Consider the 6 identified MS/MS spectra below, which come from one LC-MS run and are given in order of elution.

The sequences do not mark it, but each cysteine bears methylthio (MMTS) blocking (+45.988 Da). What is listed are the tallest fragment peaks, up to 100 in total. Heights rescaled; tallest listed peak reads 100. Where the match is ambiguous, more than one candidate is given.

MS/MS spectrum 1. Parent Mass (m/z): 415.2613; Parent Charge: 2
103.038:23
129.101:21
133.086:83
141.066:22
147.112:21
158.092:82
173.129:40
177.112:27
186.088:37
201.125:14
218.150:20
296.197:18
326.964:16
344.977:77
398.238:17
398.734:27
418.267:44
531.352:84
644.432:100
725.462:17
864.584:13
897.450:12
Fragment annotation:
147.112 → y1
218.150 → y2
418.267 → y4
531.352 → y5
644.432 → y6
186.088 → b2
129.101 → y1-18
201.125 → y2-17
158.092 → a2
Proposed sequence: NALLSLAK (strong)
Cleavages seen: 5 of 7 | Organism: Homo sapiens

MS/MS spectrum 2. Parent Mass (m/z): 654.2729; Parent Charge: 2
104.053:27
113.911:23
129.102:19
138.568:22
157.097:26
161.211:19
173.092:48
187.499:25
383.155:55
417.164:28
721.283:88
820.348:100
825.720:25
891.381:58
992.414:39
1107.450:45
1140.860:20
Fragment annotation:
721.283 → y5
820.348 → y6
891.381 → y7
992.414 → y8
1107.450 → y9
417.164 → b4
173.092 → a2
Proposed sequence: AEDTAVYYCAR (very strong)
Cleavages seen: 5 of 10

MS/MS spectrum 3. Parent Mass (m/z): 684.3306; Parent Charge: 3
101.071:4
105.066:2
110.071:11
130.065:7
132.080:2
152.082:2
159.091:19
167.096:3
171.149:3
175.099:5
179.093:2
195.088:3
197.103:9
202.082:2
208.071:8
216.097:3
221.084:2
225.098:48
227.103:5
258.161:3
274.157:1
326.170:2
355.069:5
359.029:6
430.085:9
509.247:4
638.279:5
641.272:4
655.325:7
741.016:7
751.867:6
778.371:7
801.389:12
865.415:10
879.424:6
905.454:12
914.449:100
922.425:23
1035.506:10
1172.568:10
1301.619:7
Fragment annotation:
638.279 → y5
865.415 → y7
922.425 → y8
1035.506 → y9
1172.568 → y10
1301.619 → y11
655.325 → y17^3+
225.098 → b2
879.424 → b8
509.247 → y9-18^2+
197.103 → a2
326.170 → internal PEV
101.071 → Imm-Q
110.071 → Imm-H
Proposed sequence: SHPEVSIEHLGQVVQCSR (strong)
Cleavages seen: 8 of 17 | Organism: Homo sapiens

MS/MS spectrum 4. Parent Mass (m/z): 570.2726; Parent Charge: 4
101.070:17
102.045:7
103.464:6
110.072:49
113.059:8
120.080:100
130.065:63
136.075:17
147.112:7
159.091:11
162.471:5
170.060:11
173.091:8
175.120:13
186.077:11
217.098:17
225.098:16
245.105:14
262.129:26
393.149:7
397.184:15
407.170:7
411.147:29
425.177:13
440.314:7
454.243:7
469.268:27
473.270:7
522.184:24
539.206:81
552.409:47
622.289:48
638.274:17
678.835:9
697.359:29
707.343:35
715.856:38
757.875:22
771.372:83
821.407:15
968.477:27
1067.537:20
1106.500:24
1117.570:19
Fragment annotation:
175.120 → y1
411.147 → y3
539.206 → y4
638.274 → y5
425.177 → b4
1106.500 → b10
622.289 → b11^2+
678.835 → b12^2+
707.343 → b13^2+
771.372 → b14^2+
522.184 → y4-17
407.170 → b4-18
173.091 → a2
397.184 → a4
225.098 → internal SH
101.070 → Imm-Q
110.072 → Imm-H
Proposed sequence: AESHPEVNIEHLGQVVQCSR (very strong)
Cleavages seen: 10 of 19 | Organism: Homo sapiens

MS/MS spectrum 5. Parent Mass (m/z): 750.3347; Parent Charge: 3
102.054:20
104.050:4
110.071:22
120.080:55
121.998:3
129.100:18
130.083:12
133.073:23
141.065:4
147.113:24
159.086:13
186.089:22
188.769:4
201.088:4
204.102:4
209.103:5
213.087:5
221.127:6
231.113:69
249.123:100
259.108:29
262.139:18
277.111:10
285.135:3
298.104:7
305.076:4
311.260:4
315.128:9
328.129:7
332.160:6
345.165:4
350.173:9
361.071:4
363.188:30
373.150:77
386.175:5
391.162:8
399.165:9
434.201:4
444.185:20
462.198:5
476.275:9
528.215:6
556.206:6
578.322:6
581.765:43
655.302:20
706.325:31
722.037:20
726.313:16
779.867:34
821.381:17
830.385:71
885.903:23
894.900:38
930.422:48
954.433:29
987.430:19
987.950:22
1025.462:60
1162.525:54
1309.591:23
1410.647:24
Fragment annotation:
147.113 → y1
363.188 → y3
476.275 → y4
726.313 → y6
954.433 → y8
1025.462 → y9
1162.525 → y10
581.765 → y10^2+
1309.591 → y11
655.302 → y11^2+
1410.647 → y12
391.162 → b3
462.198 → b4
987.430 → b17^2+
821.381 → y7-18
885.903 → y15-17^2+
259.108 → b2-18
373.150 → b3-18
444.185 → b4-18
102.054 → a1
249.123 → a2
434.201 → a4
186.089 → internal NA
201.088 → internal AE
209.103 → internal HA
285.135 → internal FH
315.128 → internal NAE
332.160 → internal TFT-18
350.173 → internal TFT
110.071 → Imm-H
120.080 → Imm-F
Proposed sequence: EFNAETFTFHADICTLSEK (very strong)
Cleavages seen: 12 of 18 | Organism: Homo sapiens

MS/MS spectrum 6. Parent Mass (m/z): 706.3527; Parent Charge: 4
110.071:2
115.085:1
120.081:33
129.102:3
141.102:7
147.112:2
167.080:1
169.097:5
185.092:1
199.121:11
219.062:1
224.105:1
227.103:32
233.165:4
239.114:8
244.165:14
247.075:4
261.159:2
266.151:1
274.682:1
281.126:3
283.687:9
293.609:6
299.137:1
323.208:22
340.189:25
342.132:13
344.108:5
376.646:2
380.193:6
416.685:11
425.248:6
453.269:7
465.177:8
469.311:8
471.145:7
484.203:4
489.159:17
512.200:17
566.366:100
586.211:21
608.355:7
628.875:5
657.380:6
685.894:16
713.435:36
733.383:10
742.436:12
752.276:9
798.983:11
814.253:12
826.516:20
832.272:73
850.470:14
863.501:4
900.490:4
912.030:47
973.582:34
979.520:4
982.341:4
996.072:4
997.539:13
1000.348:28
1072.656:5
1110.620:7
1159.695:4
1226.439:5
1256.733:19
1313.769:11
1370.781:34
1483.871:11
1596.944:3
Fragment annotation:
147.112 → y1
244.165 → y2
469.311 → y4
566.366 → y5
283.687 → y5^2+
713.435 → y6
826.516 → y7
973.582 → y8
1072.656 → y9
1159.695 → y10
1256.733 → y11
628.875 → y11^2+
1313.769 → y12
657.380 → y12^2+
1370.781 → y13
685.894 → y13^2+
1483.871 → y14
742.436 → y14^2+
1596.944 → y15
798.983 → y15^2+
863.501 → y16^2+
912.030 → y17^2+
608.355 → y17^3+
996.072 → y19^2+
239.114 → b2
489.159 → b4
586.211 → b5
293.609 → b5^2+
342.132 → b6^2+
832.272 → b7
1000.348 → b9
1226.439 → b11
129.102 → y1-18
471.145 → b4-18
814.253 → b7-18
982.341 → b9-18
141.102 → internal PA-28
167.080 → internal PS-18
169.097 → internal PA
185.092 → internal PS
227.103 → internal PE
233.165 → internal FL-28
261.159 → internal FL
266.151 → internal PAP
299.137 → internal GGPS
323.208 → internal PPK
340.189 → internal PEL
344.108 → internal CPP
453.269 → internal PELL
512.200 → internal PPCPA
110.071 → Imm-H
120.081 → Imm-F
Proposed sequence: THTCPPCPAPELLGGPSVFLFPPKPK (very strong)
Cleavages seen: 21 of 25

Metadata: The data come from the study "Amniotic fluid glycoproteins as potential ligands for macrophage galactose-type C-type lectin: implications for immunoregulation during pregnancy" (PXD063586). The analysed material came from Homo sapiens. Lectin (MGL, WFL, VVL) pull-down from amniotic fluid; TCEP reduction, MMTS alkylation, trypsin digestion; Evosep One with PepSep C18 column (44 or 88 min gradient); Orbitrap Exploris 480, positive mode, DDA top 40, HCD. Sample conditions: material: amniotic fluid. Proteins were proteolysed with trypsin. Instrument of acquisition: Orbitrap Exploris 480.